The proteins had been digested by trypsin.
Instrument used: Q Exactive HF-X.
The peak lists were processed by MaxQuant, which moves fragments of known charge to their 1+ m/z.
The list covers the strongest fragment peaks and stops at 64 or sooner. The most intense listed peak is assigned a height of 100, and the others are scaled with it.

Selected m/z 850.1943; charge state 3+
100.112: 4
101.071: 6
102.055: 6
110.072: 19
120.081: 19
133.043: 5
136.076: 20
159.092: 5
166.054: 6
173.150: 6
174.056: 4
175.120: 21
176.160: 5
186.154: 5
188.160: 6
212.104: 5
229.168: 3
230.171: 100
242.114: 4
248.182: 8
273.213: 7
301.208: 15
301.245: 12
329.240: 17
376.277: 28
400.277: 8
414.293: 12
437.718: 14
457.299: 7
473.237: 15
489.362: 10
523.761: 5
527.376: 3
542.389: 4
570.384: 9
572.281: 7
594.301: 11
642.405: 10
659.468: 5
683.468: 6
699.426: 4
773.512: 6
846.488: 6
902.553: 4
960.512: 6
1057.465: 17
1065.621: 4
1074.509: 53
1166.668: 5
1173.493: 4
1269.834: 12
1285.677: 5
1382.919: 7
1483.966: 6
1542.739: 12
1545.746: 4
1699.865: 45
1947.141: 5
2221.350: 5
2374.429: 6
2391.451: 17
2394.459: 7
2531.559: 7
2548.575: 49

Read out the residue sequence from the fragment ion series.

At charge 3+, a precursor m/z of 850.1943 gives a neutral mass of 2547.561 Da.

The y series is read from the C-terminus and starts from water plus a proton (19.018):
y1 376.277: +357.259 = K(+229.16)
y2 489.362: +113.085 = L/I
y4 659.468: +170.106 = a gap that could be A + V, or G + L/I
y5 773.512: +114.044 = N
y6 902.553: +129.041 = E
y7 1065.621: +163.068 = Y
y8 1166.668: +101.047 = T
Beyond the last y ion, up to the whole peptide (MH+): 1381.90 = residues not identified by this step

Beginning at a proton (1.007), read the b ions from the N-terminus:
b1 329.240: +328.233 = V with the terminal +229.16
b2 400.277: +71.037 = A
b3 457.299: +57.022 = G
b4 570.384: +113.085 = L/I
b5 683.468: +113.084 = L/I
b? 1269.834: +586.366 = residues not identified by this step
b? 1382.919: +113.085 = L/I
b? 1483.966: +101.047 = T
b? 1947.141: +463.175 = residues not identified by this step
From the last b ion to the whole peptide (MH+, less water): 583.42 = residues not identified by this step

Joining the ladders at b 1947.141 and y 659.468: 57.03 = G
Joining the ladders at b 1947.141 and y 489.362: 113.07 = L/I

Putting the steps together: (+229.16)-VAGLL(586.366 Da)LTYENGLLK(+229.16). This is not a full sequence. Each L may be isoleucine.

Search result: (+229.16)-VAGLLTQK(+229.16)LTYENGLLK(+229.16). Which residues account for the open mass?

TQK(+229.16) weighs 586.364, for the gap of 586.366.
The peptide's calculated mass is 2547.561 Da.

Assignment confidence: secure, 99%
Explained peaks:
m/z 101.07: immonium Q
m/z 102.06: immonium E
m/z 136.08: immonium Y
m/z 230.17: tag ion
m/z 301.25: a1
m/z 329.24: b1
m/z 376.28: y1
m/z 400.28: b2
m/z 457.30: b3
m/z 489.36: y2
m/z 542.39: a4
m/z 570.38: b4
m/z 659.47: y4
m/z 683.47: b5
m/z 773.51: y5
m/z 902.55: y6
m/z 1065.62: y7
m/z 1166.67: y8
m/z 1269.83: b8
m/z 1382.92: b9
m/z 1483.97: b10
m/z 1947.14: b14
m/z 2548.58: p